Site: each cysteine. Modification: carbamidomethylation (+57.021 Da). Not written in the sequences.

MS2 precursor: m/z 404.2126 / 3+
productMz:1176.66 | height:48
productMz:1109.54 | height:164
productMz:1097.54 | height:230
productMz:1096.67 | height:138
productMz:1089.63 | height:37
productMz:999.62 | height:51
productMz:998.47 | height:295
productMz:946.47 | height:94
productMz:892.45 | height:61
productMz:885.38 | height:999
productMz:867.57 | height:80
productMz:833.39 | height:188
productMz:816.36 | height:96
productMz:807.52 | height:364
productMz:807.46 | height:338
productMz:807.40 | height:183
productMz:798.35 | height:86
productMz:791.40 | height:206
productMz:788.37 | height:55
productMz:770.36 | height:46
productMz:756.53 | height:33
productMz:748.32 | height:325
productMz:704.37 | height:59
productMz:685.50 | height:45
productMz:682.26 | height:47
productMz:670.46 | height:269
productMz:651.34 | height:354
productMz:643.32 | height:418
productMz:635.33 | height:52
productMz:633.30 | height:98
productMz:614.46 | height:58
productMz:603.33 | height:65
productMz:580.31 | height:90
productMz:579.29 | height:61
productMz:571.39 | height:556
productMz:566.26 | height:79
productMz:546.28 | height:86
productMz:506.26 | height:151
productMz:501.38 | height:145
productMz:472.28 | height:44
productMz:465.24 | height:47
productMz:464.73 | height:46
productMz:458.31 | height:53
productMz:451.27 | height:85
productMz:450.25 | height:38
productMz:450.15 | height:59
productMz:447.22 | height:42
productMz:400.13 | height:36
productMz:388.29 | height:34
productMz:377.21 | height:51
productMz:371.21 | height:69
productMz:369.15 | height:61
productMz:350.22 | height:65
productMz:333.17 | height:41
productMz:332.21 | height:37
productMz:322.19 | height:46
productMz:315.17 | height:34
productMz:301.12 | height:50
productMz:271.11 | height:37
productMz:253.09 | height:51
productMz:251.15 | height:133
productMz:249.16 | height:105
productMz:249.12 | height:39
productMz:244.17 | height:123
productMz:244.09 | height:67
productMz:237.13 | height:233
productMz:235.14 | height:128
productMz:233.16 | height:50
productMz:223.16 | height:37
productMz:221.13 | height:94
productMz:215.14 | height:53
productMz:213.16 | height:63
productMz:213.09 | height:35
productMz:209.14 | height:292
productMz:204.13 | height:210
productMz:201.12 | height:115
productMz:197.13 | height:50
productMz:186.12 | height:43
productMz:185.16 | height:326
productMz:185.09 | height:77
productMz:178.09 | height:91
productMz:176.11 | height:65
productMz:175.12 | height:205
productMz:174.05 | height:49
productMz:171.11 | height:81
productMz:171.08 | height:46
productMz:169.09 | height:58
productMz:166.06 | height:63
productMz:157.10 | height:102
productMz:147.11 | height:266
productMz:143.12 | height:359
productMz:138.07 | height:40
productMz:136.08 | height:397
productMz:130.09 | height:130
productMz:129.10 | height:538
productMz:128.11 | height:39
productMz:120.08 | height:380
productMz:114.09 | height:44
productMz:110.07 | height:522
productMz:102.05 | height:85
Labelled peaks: 102.05 -> immonium E, 110.07 -> immonium H, 129.10 -> y1-18, 130.09 -> y1-17, 147.11 -> y1, 185.16 -> a2, 186.12 -> y2-18, 204.13 -> y2, 213.16 -> b2, 315.17 -> y3-18, 333.17 -> y3, 350.22 -> int(VLH), 447.22 -> y4, 465.24 -> int(VLHD), 633.30 -> y5, 748.32 -> y6, 885.38 -> y7, 998.47 -> y8, 1097.54 -> y9
Best candidate: IVLHDWNEGK
Probability correct: 99%
Competing matches: n/a
PTMs: none | Molecular formula: C55H83N15O16 | Mass error: +1.4 ppm | Share of listed intensity explained: 32% | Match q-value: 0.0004 | Neutral mass: 1209.616 Da | Residues whose order the peaks leave open: none

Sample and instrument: The sample material stems from Nicotiana benthamiana. Conditions of this sample: material: leaf nuclear fractions and isolated Cajal bodies; extract: fluorescence-activated sorted nuclei and particles, crosslink reversed; method: label-free, Orbitrap Exploris 480, top20 HCD; pooled peak list. The protein sample was treated with trypsin for digestion. Fragment peaks have been charge-reduced to 1+ wherever their charge could be determined.